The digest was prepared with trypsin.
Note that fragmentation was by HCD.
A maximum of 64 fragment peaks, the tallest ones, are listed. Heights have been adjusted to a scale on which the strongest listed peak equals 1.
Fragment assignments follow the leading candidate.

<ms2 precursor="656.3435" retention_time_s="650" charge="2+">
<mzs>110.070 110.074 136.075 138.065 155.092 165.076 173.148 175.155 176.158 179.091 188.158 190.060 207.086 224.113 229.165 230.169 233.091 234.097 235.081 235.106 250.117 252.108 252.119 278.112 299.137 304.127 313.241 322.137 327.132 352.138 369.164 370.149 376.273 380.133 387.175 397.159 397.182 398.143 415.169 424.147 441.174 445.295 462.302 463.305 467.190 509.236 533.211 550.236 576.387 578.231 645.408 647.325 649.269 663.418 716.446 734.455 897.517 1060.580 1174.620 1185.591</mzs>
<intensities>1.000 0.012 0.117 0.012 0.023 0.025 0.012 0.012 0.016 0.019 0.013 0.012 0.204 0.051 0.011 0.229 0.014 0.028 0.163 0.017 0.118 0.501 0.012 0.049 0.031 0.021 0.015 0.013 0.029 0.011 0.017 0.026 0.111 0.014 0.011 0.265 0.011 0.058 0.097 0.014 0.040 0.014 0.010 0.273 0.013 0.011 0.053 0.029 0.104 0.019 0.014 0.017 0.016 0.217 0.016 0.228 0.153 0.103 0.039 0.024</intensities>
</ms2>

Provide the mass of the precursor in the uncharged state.
Computed: 1310.672 Da. Method: (m/z − 1.00728) × 2.

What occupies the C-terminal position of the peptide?
K, lysine.

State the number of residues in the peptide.
It contains 9 residues.

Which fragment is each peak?
110.070,imm. H
136.075,imm. Y
224.113,a2
230.169,intact tag
234.097,b2-H2O
235.081,b2-NH3
235.106,int. YA
250.117,int. NY-CO
252.108,b2
278.112,int. NY
299.137,int. YY-CO
304.127,int. YAS-H2O
322.137,int. YAS
327.132,int. YY
376.273,y1
387.175,a3
397.159,b3-H2O
398.143,b3-NH3
415.169,b3
441.174,int. NYY
445.295,y2-H2O
463.305,y2
550.236,a4
576.387,y3
578.231,b4
645.408,y4-H2O
649.269,b5
663.418,y4
716.446,y5-H2O
734.455,y5
897.517,y6
1060.580,y7
1174.620,y8

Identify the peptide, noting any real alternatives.
1. HNYYASISK[TMT6plex] (99%)

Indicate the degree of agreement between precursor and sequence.
Using the theoretical m/z of 656.3484, one obtains an error of -7.4 ppm.